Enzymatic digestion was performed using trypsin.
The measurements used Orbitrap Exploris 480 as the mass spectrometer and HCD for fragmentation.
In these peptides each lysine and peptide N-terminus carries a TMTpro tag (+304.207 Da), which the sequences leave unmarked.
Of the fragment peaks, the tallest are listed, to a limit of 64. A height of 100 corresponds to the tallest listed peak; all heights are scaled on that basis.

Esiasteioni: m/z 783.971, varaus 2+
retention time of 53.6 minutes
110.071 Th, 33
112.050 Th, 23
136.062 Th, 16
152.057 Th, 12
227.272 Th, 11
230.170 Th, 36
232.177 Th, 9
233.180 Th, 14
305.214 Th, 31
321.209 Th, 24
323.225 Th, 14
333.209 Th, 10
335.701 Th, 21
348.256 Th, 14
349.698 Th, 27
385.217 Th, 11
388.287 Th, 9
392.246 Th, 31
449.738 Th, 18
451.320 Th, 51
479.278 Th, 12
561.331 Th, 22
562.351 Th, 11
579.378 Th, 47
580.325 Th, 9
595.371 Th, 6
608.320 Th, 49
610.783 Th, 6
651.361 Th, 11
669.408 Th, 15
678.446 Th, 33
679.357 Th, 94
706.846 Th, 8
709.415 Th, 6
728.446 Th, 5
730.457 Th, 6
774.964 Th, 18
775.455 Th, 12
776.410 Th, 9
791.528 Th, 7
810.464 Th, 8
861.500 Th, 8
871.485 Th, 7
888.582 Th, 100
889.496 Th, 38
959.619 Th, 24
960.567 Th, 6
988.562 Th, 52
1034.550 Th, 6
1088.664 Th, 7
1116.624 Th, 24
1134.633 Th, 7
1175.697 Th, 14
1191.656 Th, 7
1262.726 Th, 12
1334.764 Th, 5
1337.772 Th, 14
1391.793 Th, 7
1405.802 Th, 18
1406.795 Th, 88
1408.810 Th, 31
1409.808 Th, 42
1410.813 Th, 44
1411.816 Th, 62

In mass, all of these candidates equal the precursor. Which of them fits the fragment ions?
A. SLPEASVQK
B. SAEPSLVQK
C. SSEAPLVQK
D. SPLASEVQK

The answer is SSEAPLVQK, option C. Matched ions (b and y): 8 for A, 10 for B, 16 for C and 8 for D.

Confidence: secure
Peak identities:
- 888.582: y5
- 679.357: b4
- 988.562: b7
- 451.320: y1
- 608.320: b3
- 579.378: y2
- 889.496: b6
- 678.446: y3
- 392.246: b1
- 305.214: tag ion
- 1116.624: b8
- 959.619: y6
- 774.964: p-H2O^2
- 1175.697: y8
- 775.455: p-NH3^2
- 479.278: b2
- 651.361: a4
- 562.351: y2-NH3
- 776.410: b5
- 580.325: a3
- 861.500: a6
- 791.528: y4
- 871.485: b6-H2O
- 1088.664: y7
- 960.567: a7